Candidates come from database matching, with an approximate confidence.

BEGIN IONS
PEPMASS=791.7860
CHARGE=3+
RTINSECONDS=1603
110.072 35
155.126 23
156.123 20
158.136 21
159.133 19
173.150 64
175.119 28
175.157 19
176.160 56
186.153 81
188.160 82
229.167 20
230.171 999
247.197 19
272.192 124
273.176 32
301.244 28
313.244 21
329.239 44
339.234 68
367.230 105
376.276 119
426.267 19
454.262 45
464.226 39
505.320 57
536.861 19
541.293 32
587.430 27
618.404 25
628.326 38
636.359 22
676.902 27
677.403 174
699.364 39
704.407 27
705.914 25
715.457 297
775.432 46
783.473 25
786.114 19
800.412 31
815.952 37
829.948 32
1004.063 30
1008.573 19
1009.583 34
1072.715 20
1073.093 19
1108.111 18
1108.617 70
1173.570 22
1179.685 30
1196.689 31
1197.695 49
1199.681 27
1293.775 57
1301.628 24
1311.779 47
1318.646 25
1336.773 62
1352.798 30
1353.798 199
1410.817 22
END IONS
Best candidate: [TMT6plex]-HSSSATTSGQQK[TMT6plex]PLEK[TMT6plex]
Estimated probability: 99%
Mods: a TMT 6/10/11-plex tag on the N-terminus, a TMT 6/10/11-plex tag on K12 and a TMT 6/10/11-plex tag on K16
Share of listed intensity explained: 52%
Backbone bonds with an ion: 12 of 15
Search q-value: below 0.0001
Protein match: Synemin (Synm, Q70IV5)
Observed mass: 2372.336 Da
Assigned peaks:
- y1 +K[TMT6plex], 376.276
- y2 +E, 505.320
- y3 +L, 618.404
- y4 +P, 715.457
- y5 +K[TMT6plex], 1072.715
- y5^2+, 536.861
- y15^2+, 1004.063
- b1 +[TMT6plex]-H, 367.230
- b2 +S, 454.262
- b3 +S, 541.293
- b4 +S, 628.326
- b5 +A, 699.364
- b6 +T, 800.412
- b10, 1173.570
- b11 +Q, 1301.628
- b12^2+ +K[TMT6plex], 829.948
- a1, 339.234
- a2, 426.267
- precursor-NH3^3+, 786.114
- Imm-H, 110.072
- whole tag, 230.171

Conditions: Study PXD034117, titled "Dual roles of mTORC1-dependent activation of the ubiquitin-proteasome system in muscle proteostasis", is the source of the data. Sample organism: Mus musculus. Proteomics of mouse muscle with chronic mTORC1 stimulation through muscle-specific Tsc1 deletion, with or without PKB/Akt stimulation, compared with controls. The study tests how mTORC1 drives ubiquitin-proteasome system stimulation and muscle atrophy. Sample details: material: skeletal muscle. Digestion of the proteins employed trypsin. Instrument | Q Exactive HF.